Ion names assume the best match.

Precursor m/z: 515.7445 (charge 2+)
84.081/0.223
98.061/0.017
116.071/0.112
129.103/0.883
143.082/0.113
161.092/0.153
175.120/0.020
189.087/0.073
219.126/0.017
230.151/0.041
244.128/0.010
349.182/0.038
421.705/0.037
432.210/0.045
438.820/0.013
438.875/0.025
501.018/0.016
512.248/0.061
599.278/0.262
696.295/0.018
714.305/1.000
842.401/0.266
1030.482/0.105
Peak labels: y1 +R (175.120) | y3 +SS (349.182) | y4 +Y (512.248) | y5 +S (599.278) | y6 +D (714.305) | y7 +K (842.401) | y7^2 (421.705) | b2 +ST (189.087) | b4 +KD (432.210) | y6-H2O (696.295) | a2 (161.092) | parent (1030.482) | internal TK (230.151) | internal KD (244.128) | Imm-K-NH3 (84.081)
Proposed peptides:
- STKDSYSSR	0.99
PTMs: none
Elemental formula: C41H67N13O18
Precursor error: +1.7 ppm
Explained intensity: 66%
Cleavages seen: 6 of 8
Observed mass: 1029.474 Da
Stretches of unproven order: S1-T2

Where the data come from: The biological material was derived from Homo sapiens. Sample details: extract: MHC class I immunoprecipitated peptides. Proteolytic digestion was not part of the sample preparation. The peptides were measured on orbitrap.